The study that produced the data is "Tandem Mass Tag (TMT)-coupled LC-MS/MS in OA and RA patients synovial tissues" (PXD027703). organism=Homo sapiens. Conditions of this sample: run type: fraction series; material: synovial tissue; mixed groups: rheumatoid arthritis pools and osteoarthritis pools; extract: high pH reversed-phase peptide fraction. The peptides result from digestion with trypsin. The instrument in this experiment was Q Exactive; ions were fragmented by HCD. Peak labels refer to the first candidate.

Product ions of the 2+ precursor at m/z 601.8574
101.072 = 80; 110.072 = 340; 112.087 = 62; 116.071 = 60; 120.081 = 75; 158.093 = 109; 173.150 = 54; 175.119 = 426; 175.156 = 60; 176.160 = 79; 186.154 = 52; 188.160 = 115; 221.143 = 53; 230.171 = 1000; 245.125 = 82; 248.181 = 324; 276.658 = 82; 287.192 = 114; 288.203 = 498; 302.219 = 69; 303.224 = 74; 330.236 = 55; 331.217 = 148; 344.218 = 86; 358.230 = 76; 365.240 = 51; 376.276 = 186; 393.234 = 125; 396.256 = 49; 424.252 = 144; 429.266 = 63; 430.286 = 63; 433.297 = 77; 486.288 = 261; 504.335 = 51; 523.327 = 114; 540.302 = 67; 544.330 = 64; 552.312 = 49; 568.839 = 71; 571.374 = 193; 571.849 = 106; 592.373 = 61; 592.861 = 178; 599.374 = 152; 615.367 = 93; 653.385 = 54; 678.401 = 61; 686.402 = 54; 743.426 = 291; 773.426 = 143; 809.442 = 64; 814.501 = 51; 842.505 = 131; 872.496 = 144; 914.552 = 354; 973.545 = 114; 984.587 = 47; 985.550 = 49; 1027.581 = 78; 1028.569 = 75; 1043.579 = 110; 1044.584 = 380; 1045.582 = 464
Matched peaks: 175.119 -> y1 +R, 773.426 -> y9, 872.496 -> y10 +V, 331.217 -> b1 +[+229.1629]-T, 430.286 -> b2 +V, 544.330 -> b4 +GG, 615.367 -> b5 +A, 686.402 -> b6 +A, 743.426 -> b7 +G, 158.093 -> y1-NH3, 245.125 -> y2-NH3, 303.224 -> a1, 112.087 -> Imm-R-NH3, 230.171 -> tag ion
Putative peptide: [+229.1629]-TVGGAAGVVSR (0.99)
Mods: a TMT 6/10/11-plex tag on the N-terminus
Chemical formula: C48[13C]4H92N15[15N]O16
Calculated monoisotopic mass: 1201.6982 Da
Explained intensity: 30%
Cleavages seen: 7 of 10
Organism: Homo sapiens
Termini: one end was not made by the enzyme
Residues the ladder does not order: V8-S10